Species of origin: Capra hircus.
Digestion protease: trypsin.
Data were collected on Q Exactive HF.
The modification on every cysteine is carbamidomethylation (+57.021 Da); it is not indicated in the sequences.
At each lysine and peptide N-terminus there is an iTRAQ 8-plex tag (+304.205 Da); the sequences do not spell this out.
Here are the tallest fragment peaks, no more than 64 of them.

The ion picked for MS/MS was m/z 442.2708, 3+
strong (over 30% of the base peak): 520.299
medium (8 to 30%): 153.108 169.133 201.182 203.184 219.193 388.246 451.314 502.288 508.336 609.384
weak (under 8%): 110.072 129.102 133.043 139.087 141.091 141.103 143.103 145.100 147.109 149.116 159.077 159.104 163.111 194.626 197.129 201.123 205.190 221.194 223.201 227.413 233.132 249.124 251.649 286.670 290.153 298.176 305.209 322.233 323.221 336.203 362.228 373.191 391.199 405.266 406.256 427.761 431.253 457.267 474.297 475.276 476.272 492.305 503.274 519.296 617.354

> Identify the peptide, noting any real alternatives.
TNPVTGK
How sure: near certain

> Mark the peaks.
159.077,int(TG)
169.133,int(PV-CO)
197.129,int(PV)
201.123,int(VT)
298.176,int(PVT)
305.209,whole tag
406.256,b1
451.314,y1
492.305,a2
502.288,b2-H2O
503.274,b2-NH3
508.336,y2
520.299,b2
609.384,y3
617.354,b3

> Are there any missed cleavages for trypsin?
There are none.

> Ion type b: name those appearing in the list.
b1, b2 and b3.